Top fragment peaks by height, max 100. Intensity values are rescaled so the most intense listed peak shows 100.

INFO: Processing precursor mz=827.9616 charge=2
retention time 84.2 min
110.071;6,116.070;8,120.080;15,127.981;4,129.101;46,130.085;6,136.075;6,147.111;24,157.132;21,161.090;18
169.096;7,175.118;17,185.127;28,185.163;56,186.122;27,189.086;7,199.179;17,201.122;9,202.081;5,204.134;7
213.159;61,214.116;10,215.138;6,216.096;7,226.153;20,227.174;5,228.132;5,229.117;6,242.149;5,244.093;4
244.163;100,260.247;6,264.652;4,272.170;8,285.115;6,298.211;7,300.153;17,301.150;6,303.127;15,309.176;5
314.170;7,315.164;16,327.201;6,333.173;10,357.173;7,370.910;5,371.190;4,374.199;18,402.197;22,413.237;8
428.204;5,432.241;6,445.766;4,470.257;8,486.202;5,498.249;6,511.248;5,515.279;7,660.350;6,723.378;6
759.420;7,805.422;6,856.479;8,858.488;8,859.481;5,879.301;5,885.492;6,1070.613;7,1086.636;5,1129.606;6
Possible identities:
1. IVIAEDGVVVDLVEGK (99%)
PTMs: none | Molecular formula: C74H127N17O25 | Matched intensity: 36% | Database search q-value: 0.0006 | Source protein: Ribonuclease J (rnj, O86842) | Location: 422-437 | Species: Streptomyces coelicolor | Order taken from the database: I1-V2, I3-E5, D6-V8, D11-L12
Matched peaks:
| m/z | ion |
|---|---|
| 147.111 | y_1 |
| 204.134 | y_2 |
| 333.173 | y_3 |
| 432.241 | y_4 |
| 660.350 | y_6 |
| 759.420 | y_7 |
| 858.488 | y_8 |
| 1129.606 | y_11 |
| 213.159 | b_2 |
| 129.101 | y_1-H2O |
| 130.085 | y_1-NH3 |
| 186.122 | y_2-H2O |
| 315.164 | y_3-H2O |
| 185.163 | a_2 |
| 298.211 | internal VVV |
| 314.170 | internal IAE |
| 371.190 | internal DGVV |
| 413.237 | internal VIAE |

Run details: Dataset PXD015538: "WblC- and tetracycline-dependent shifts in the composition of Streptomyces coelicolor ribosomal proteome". The sample material stems from Streptomyces coelicolor A3(2). YEME cultures treated with 0.25 µg/ml tetracycline for 2 h; 70S ribosomes purified by sucrose gradient, urea denatured, reduced, alkylated, trypsin digested, C18 cleaned; nanoLC C18 100 min gradient, Q Exactive HCD, label-free quantification in MaxQuant. Digestion was done with trypsin. Acquisition: HCD on Q Exactive.